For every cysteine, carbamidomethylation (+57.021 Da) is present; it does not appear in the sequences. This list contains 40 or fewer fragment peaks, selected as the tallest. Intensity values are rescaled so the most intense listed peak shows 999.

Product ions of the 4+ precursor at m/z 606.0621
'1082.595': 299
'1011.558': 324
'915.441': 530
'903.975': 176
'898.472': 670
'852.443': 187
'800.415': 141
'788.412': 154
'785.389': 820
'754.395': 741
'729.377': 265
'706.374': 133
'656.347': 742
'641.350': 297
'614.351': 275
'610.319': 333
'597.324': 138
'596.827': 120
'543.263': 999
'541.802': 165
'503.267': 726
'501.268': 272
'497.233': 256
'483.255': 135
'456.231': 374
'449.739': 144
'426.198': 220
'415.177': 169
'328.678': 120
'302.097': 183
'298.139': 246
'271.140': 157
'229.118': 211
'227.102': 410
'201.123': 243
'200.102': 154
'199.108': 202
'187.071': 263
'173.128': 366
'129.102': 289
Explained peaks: 543.263 is y5, 785.389 is y7, 656.347 is y6, 754.395 is y14++, 503.267 is y14+++, 898.472 is y8, 227.102 is int(PE), 456.231 is y4, 173.128 is int(SI-CO), 610.319 is int(PEAQAL), 1011.558 is y9, 1082.595 is y10, 641.350 is y12++, 187.071 is int(DA), 497.233 is int(PEAQA), 298.139 is int(PEA), 201.123 is int(SI), 426.198 is int(PEAQ), 229.118 is int(LD), 199.108 is int(PE-CO), 302.097 is int(DAD), 541.802 is y10++, 271.140 is int(AQA), 200.102 is int(AQ), 449.739 is y8++, 597.324 is y11-H2O++ iso1, 483.255 is b5-NH3, 596.827 is y11-H2O++, 328.678 is y6++
Candidate: GNKSILDADPEAQALLEISGHSR (90%)
Modifications: none
Molecular formula: C102H169N31O37
Share of listed intensity explained: 80%
Protein: MTOR-associated protein MEAK7 (MEAK7, Q6P9B6)
Residues: 422-444
Organism: Homo sapiens

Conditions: This one is from Homo sapiens. Protein digestion was performed with trypsin. The fragments were produced by HCD.